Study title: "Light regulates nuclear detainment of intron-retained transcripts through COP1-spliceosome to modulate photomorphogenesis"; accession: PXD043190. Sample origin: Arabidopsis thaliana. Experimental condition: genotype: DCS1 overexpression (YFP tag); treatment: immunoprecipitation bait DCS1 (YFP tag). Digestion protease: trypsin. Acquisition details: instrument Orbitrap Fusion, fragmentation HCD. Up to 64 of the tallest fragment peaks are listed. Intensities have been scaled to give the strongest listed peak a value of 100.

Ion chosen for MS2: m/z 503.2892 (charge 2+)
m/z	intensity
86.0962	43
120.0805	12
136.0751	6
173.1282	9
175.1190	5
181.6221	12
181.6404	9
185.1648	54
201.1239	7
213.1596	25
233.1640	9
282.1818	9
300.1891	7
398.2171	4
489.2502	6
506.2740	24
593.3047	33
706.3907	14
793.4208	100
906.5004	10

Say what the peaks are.
86.0962 (imm. L/I), 120.0805 (imm. F), 173.1282 (internal LS-CO), 175.1190 (y1), 185.1648 (a2), 201.1239 (internal LS), 213.1596 (b2), 282.1818 (b3-H2O), 300.1891 (b3), 489.2502 (y4-NH3), 506.2740 (y4), 593.3047 (y5), 706.3907 (y6), 793.4208 (y7), 906.5004 (y8)

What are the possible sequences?
VLSLSPSFR, 0.99

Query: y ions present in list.
y1, y4, y5, y6, y7 and y8.

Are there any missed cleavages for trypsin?
Zero missed sites.

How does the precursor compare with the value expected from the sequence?
Calculation gives m/z 503.2900, hence an error of -1.6 ppm.